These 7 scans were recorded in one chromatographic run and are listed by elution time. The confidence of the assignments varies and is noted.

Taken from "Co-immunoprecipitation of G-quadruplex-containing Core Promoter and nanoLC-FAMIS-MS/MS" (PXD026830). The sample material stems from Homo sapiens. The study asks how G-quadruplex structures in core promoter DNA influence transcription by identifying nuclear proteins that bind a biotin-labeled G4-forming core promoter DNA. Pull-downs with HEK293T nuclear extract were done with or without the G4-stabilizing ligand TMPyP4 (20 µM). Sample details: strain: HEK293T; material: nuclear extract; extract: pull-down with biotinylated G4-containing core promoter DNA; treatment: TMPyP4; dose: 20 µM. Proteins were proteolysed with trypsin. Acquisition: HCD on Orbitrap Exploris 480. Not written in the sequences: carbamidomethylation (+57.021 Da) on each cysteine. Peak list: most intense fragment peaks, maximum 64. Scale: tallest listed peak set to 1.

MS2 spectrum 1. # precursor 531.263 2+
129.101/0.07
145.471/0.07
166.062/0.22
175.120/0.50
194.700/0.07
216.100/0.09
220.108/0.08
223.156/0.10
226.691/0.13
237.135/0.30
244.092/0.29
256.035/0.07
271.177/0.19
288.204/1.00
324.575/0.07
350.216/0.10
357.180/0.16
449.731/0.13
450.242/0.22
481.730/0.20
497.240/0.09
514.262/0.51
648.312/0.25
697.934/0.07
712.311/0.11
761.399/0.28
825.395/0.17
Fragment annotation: y1 at 175.120 | b2 at 237.135 | b3 at 350.216 | y7-CH4SO++ at 449.731 | y3 at 450.242 | y7++ at 481.730 | y5-CH4SO at 648.312 | y5 at 712.311 | y6-CH4SO at 761.399 | y6 at 825.395
Likeliest peptide: VHIM[Oxidation]DFQR [99%]

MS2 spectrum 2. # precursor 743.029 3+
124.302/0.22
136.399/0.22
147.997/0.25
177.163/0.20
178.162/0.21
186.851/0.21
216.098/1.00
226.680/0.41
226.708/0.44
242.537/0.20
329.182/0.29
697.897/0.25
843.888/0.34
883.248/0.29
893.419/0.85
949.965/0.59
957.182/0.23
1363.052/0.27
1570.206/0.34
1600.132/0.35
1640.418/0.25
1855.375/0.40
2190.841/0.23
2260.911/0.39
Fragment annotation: -
Likeliest peptide: unknown

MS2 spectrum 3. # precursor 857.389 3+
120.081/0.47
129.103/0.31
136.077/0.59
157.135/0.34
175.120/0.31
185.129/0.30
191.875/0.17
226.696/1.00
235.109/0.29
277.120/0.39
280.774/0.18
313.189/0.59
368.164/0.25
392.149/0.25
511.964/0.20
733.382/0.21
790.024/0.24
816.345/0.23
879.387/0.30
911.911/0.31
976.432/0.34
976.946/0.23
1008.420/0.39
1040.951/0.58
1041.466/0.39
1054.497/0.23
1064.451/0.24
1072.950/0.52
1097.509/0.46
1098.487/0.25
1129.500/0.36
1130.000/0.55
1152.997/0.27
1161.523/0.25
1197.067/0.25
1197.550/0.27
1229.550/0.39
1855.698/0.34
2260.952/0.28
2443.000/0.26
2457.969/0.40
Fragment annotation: a2 at 157.135 | y1 at 175.120 | b2 at 185.129 | b3 at 313.189 | y14++ at 879.387 | y16-CH4SO++ at 976.432 | y16++ at 1008.420 | y17-CH4SO++ at 1040.951 | y17-NH3++ at 1064.451 | y17++ at 1072.950 | y9 at 1129.500
Likeliest peptide: IAQLEEELEEEQSNM[Oxidation]ELLNDR with a sodium ion in place of a proton (+21.982 Da); the site is not settled [40%] or other [60%]

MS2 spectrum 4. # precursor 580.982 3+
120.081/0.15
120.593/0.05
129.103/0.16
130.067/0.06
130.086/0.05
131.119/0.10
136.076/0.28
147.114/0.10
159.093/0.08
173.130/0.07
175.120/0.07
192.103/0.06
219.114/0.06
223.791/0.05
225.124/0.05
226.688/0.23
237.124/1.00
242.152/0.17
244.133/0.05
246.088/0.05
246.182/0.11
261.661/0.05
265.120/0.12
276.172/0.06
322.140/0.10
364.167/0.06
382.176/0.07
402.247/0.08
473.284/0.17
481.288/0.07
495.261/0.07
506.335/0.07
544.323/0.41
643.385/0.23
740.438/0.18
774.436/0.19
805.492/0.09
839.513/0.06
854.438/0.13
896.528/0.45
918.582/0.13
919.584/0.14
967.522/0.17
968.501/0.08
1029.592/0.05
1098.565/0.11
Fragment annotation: imm. W at 159.093 | y1 at 175.120 | internal VAA at 242.152 | y3 at 402.247 | y4 at 473.284 | y5 at 544.323 | y6 at 643.385 | y7 at 774.436 | b7 at 854.438 | b8 at 967.522 | b9 at 1098.565
Likeliest peptide: HRLGW[Dioxidation]TALMVAAINR [80%] or other [20%]

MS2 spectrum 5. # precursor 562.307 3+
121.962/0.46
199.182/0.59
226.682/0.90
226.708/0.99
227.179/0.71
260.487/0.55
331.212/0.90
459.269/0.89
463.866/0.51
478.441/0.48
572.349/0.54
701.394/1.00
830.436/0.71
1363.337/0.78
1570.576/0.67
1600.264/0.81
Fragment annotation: a2 at 199.182 | b2 at 227.179 | y3 at 331.212 | y4 at 459.269 | y5 at 572.349 | y6 at 701.394 | y7 at 830.436
Likeliest peptide: LLLNQCLEELQGVR [90%]

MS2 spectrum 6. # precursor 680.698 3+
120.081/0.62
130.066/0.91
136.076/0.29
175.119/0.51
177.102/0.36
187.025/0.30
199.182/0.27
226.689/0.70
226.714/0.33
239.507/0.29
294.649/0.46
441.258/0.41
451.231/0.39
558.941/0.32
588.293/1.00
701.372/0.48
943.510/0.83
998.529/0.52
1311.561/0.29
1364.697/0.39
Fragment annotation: imm. F at 120.081 | y1 at 175.119 | b2-H2O at 177.102 | y4++ at 294.649 | b4 at 441.258 | y3 at 451.231 | y4 at 588.293 | y5 at 701.372 | y7 at 943.510 | b9 at 998.529
Likeliest peptide: PPFVVTLDEVELIHFER [90%]

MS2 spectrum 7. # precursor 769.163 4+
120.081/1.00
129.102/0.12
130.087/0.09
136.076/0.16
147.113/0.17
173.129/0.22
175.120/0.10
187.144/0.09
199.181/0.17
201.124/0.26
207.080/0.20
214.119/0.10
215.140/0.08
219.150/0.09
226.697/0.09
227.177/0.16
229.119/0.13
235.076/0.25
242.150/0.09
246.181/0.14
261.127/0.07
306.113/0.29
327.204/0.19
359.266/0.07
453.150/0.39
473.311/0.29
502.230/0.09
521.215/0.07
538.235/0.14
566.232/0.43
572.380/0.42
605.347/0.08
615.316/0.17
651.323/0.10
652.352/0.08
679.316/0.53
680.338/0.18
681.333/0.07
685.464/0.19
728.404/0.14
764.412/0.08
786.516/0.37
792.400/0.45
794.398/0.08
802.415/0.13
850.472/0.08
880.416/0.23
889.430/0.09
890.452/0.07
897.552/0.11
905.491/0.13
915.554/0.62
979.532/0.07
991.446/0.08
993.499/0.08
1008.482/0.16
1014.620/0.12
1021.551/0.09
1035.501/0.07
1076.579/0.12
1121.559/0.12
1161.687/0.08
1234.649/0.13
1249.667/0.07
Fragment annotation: imm. F at 120.081 | y1-H2O at 129.102 | y1-NH3 at 130.087 | y1 at 147.113 | internal TL-CO at 187.144 | internal IL-CO at 199.181 | internal VE-CO at 201.124 | a2 at 207.080 | internal VN at 214.119 | internal TL at 215.140 | internal IL at 227.177 | internal VE at 229.119 | b2 at 235.076 | internal IQ at 242.150 | y2 at 246.181 | internal M[Oxidation]I at 261.127 | b3 at 306.113 | internal LVN at 327.204 | y3 at 359.266 | b4 at 453.150 | y4 at 473.311 | a5 at 538.235 | b5 at 566.232 | y5 at 572.380 | b6-CH4SO at 615.316 | a6 at 651.323 | b6 at 679.316 | y6 at 685.464 | y26++++ at 728.404 | a7 at 764.412 | y7 at 786.516 | b7 at 792.400 | y8-H2O at 897.552 | b8 at 905.491 | y8 at 915.554 | y9 at 1014.620 | y19-NH3++ at 1076.579 | y10 at 1161.687
Likeliest peptide: M[Dioxidation]AAM[Oxidation]ILLIQDDAVHTLQFVETLVNLVK [90%]